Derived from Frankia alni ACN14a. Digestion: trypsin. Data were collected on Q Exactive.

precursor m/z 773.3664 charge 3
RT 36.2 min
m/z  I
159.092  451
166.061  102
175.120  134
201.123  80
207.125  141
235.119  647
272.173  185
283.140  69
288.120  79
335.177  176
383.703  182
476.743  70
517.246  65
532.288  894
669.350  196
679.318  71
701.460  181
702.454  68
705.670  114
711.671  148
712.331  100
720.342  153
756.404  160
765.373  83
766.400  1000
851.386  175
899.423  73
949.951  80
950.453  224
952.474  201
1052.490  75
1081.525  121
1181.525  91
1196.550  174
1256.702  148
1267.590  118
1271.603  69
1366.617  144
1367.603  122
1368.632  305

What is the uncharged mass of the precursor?
Multiplying (m/z − 1.00728) by 3 gives a neutral mass of 2317.077 Da.

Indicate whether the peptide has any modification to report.
No, none.

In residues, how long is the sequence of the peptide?
Length: 20 residues.

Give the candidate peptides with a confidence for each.
NAPHTAQMVTADEWPHPYPR 0.99

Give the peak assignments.
175.120 → y1
272.173 → y2
532.288 → y4
669.350 → y5
335.177 → y5++
766.400 → y6
383.703 → y6++
952.474 → y7
476.743 → y7++
1081.525 → y8
1196.550 → y9
1267.590 → y10
1368.632 → y11
899.423 → y15++
949.951 → y16++
679.318 → y17+++
711.671 → y18+++
283.140 → b3
720.342 → b7
851.386 → b8
950.453 → b9
1366.617 → b13
517.246 → b10-H2O++
201.123 → int. VT
207.125 → int. PH-CO
235.119 → int. PH
288.120 → int. TAD
159.092 → imm. W